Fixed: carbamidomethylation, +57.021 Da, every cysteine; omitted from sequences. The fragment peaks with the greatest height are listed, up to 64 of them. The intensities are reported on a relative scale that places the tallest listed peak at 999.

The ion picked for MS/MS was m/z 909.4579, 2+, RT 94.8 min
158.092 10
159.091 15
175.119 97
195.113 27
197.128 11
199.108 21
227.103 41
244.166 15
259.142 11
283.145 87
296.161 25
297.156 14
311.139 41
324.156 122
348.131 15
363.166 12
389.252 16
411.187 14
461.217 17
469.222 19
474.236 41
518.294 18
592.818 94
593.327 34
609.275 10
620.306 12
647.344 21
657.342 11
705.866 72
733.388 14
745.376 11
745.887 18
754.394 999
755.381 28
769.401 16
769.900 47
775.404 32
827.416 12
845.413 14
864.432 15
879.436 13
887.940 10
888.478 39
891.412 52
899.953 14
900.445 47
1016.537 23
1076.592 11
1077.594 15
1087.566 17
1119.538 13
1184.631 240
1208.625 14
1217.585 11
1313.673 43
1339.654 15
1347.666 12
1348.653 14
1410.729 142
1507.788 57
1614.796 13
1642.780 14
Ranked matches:
#1 FYPPEPAQLQEELTR: 99%
Molecular formula: C83H124N20O26
Calculated mass: 1816.8996 Da
Intensity explained: 80%
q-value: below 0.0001
Neutral mass: 1816.901 Da
Residues the ladder does not order: F1-Y2, L13-T14
Fragment annotation: 175.12 y1 | 389.25 y3 | 518.29 y4 | 647.34 y5 | 775.40 y6 | 888.48 y7 | 1016.54 y8 | 1087.57 y9 | 1184.63 y10 | 592.82 y10 2+ | 1313.67 y11 | 657.34 y11 2+ | 1410.73 y12 | 705.87 y12 2+ | 1507.79 y13 | 754.39 y13 2+ | 311.14 b2 | 158.09 y1-NH3 | 259.14 y2-NH3 | 745.89 y13-NH3 2+ | 827.42 y14-NH3 2+ | 283.15 a2 | 900.45 p-H2O 2+ | 195.11 int PP | 199.11 int PE-CO | 227.10 int PE | 297.16 int PAQ | 324.16 int PPE | 620.31 int PPEPAQ

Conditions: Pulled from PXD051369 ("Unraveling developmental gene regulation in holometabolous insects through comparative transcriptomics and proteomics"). Species sampled: Bombyx mori. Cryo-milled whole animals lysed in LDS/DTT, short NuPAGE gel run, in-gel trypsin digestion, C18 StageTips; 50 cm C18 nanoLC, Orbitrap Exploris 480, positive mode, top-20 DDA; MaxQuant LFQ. The enzyme used for digestion was trypsin. Precursors were fragmented using HCD; instrument: Orbitrap Exploris 480.